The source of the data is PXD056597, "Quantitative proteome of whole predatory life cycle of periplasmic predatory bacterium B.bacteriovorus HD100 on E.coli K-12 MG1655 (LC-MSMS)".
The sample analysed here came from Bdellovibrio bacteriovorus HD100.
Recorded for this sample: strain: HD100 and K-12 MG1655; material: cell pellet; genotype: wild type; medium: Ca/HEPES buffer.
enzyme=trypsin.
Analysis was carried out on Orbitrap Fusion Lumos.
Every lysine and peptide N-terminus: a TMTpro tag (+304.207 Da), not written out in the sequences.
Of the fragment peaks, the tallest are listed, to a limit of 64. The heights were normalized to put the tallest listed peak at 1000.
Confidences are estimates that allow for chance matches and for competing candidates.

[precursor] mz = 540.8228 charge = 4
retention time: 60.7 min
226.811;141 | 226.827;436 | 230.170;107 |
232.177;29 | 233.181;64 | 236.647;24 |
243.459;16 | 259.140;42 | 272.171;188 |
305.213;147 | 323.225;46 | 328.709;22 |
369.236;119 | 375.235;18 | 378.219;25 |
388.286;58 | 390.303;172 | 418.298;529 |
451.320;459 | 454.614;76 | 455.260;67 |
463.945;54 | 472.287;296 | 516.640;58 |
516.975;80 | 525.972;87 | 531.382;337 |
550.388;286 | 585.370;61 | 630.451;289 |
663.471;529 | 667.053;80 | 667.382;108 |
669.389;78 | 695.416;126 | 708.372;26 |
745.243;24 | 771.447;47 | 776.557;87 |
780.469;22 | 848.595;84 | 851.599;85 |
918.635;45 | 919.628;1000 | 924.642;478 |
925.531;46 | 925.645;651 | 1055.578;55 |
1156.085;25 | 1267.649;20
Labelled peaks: 375.235 (y3) | 472.287 (y4) | 236.647 (y4 2+) | 585.370 (y5) | 771.447 (y6) | 1055.578 (y8) | 1267.649 (y10) | 369.236 (b4 3+) | 695.416 (b6 2+) | 463.945 (b6 3+) | 525.972 (b7 3+) | 259.140 (y2-NH3) | 455.260 (y4-NH3) | 305.213 (tag ion)
Match: KRPDFHWIPVTR, probable
Molecular formula: C89[13C]14H160N24[15N]4O22 | Share of listed intensity explained: 15% | Bonds covered: 6 of 11 | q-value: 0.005 | From protein: ABC-type dipeptide/oligopeptide/nickel transport systems (oppA, Q6MLN5) | Location: 248-259 | Protein's organism: Bdellovibrio bacteriovorus | Precursor neutral mass: 2159.262 Da | Order not fixed by the main ion series: K1-R2, P3-D4, F5-H6, V10-R12